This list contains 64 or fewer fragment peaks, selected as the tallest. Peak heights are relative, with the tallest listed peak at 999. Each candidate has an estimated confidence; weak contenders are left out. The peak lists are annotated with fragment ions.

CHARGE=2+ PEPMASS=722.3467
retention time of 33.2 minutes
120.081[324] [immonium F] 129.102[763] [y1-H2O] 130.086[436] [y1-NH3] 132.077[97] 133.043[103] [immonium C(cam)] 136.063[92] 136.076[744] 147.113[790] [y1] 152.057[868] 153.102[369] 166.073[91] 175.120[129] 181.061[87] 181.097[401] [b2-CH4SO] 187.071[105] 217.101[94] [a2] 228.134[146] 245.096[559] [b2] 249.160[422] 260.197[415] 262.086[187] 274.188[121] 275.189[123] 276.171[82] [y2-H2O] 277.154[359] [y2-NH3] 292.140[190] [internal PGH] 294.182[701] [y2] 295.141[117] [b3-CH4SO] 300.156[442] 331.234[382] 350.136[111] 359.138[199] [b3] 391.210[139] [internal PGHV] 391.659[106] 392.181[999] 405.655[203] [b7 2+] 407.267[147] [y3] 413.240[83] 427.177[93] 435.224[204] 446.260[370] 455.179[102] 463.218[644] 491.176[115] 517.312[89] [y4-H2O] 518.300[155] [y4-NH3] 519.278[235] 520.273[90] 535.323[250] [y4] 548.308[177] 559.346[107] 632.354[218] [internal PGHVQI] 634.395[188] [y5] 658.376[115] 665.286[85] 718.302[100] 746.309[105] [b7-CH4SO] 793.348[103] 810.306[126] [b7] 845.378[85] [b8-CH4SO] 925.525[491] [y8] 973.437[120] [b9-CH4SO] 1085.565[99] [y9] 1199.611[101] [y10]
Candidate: PM[Oxidation]NC[Carbamidomethyl]PGHVQIFK (confidence 0.98)
Mass error: -0.7 ppm
Intensity explained: 47%
Cleavages seen: 8 of 11
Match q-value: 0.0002
Source protein: Threonine--tRNA ligase (thrS, B4ETK6)
Observed mass: 1442.679 Da
Order not shown by the fragments: P1-M2, P5-H7

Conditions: Species listed for the study: Candida albicans and Proteus mirabilis HI4320. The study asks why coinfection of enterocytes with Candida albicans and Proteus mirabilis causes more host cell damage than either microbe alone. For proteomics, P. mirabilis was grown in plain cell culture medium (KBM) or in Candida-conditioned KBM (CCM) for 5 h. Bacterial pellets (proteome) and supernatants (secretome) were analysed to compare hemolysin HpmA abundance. Recorded for this sample: strain: HI4320; medium: KBM cell culture medium; treatment: none (unconditioned medium); time: 5 h. Peptides were produced with trypsin as the protease. The data come from Q Exactive HF.